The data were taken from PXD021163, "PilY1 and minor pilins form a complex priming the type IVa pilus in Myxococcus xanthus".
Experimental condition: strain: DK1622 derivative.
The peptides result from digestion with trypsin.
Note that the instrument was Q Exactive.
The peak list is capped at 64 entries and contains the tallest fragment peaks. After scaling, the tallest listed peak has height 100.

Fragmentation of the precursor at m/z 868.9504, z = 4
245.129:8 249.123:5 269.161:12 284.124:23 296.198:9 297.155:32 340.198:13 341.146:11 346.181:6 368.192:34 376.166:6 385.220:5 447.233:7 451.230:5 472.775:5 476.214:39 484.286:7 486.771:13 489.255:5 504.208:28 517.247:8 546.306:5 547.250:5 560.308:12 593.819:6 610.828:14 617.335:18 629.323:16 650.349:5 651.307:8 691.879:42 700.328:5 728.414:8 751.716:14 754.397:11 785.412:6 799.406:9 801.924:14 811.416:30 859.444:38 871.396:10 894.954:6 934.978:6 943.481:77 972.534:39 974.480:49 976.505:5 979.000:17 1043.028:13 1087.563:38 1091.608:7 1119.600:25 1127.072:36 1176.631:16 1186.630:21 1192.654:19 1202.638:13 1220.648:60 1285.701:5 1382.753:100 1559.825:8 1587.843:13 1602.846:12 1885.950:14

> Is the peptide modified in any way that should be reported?
No, none to report.

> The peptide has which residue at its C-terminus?
That is arginine (R).

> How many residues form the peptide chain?
It contains 33 residues.

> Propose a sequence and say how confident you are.
IDRVPFMLFTPAGAAPADGYPVVIYGHGLTGNR
ID confidence: very high, 99%

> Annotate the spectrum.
[(346.181, "y3"), (447.233, "y4"), (617.335, "y6"), (754.397, "y7"), (811.416, "y8"), (974.480, "y9"), (1087.563, "y10"), (1186.630, "y11"), (593.819, "y11(2+)"), (1285.701, "y12"), (1382.753, "y13"), (691.879, "y13(2+)"), (1602.846, "y15"), (801.924, "y15(2+)"), (894.954, "y17(2+)"), (1885.950, "y18"), (943.481, "y18(2+)"), (629.323, "y18(3+)"), (979.000, "y19(2+)"), (1043.028, "y21(2+)"), (1127.072, "y23(2+)"), (751.716, "y23(3+)"), (385.220, "b3"), (484.286, "b4"), (728.414, "b6"), (859.444, "b7"), (972.534, "b8"), (486.771, "b8(2+)"), (1119.600, "b9"), (1220.648, "b10"), (610.828, "b10(2+)"), (1587.843, "b15"), (368.192, "b3-NH3"), (1202.638, "b10-H2O"), (650.349, "b11-H2O(2+)"), (1091.608, "a9"), (1192.654, "a10"), (245.129, "internal PF"), (249.123, "internal FT"), (284.124, "internal PAD"), (296.198, "internal PVV"), (297.155, "internal PAGA"), (341.146, "internal PADG"), (376.166, "internal PFM"), (489.255, "internal PFML"), (504.208, "internal PADGY")]

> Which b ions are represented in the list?
b3, b4, b6, b7, b8, b9, b10 and b15.

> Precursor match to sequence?
Theoretical m/z 868.9513; mass error -1.1 ppm.